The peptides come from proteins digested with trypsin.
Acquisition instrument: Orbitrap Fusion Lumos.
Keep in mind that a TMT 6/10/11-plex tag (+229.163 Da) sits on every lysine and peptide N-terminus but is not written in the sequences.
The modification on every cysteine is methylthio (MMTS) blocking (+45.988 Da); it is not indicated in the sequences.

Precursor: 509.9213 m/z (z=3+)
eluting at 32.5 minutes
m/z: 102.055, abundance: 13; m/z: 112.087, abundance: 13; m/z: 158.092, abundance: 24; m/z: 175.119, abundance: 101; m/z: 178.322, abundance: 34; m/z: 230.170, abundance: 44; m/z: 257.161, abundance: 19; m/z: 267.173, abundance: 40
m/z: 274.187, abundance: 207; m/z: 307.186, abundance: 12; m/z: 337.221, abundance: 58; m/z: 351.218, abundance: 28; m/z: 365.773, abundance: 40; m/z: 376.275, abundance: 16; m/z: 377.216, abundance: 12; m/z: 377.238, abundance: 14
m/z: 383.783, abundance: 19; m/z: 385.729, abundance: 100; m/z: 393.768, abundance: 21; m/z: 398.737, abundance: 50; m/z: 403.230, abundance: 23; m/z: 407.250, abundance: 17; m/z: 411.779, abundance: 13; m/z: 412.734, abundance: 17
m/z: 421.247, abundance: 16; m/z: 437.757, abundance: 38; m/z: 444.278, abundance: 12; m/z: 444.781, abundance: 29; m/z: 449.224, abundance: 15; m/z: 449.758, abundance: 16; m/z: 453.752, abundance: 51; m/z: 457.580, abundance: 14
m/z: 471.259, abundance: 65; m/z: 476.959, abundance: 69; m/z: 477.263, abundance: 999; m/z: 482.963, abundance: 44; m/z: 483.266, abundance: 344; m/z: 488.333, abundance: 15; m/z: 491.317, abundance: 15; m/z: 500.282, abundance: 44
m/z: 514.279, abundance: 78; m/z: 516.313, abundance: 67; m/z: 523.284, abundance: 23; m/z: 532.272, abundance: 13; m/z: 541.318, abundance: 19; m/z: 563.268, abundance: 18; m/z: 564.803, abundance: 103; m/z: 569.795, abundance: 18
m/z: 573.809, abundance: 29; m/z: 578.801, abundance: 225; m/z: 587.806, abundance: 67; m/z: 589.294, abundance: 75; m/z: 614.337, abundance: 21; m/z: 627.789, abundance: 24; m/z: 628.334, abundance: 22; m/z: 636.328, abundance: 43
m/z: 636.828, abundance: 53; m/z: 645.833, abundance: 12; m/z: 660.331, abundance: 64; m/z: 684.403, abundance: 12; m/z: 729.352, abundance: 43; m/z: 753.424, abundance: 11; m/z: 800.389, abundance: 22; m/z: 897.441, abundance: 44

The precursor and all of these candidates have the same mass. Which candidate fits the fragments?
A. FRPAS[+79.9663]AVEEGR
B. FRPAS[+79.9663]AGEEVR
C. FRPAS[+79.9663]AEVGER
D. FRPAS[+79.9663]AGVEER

Option B, FRPAS[+79.9663]AGEEVR. Matches among the b and y ions: 6 for A, 11 for B, 6 for C and 7 for D.

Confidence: 0.99
Peak identities:
| m/z | ion |
|---|---|
| 175.119 | y1 |
| 274.187 | y2 |
| 403.230 | y3 |
| 532.272 | y4 |
| 589.294 | y5 |
| 660.331 | y6 |
| 377.238 | b1 |
| 267.173 | b2^2+ |
| 351.218 | b4^2+ |
| 563.268 | b8^2+ |
| 627.789 | b9^2+ |
| 158.092 | y1-NH3 |
| 257.161 | y2-NH3 |
| 729.352 | y7-H3PO4 |
| 800.389 | y8-H3PO4 |
| 897.441 | y9-H3PO4 |
| 449.224 | y9-H3PO4^2+ |
| 516.313 | b2-NH3 |
| 307.186 | b3-NH3^2+ |
| 684.403 | b4-NH3 |
| 385.729 | b5-H3PO4^2+ |
| 421.247 | b6-H3PO4^2+ |
| 449.758 | b7-H3PO4^2+ |
| 514.279 | b8-H3PO4^2+ |
| 578.801 | b9-H3PO4^2+ |
| 628.334 | b10-H3PO4^2+ |
| 477.263 | parent-H3PO4^3+ |
| 102.055 | immonium E |
| 112.087 | immonium R-NH3 |
| 230.170 | cleaved tag |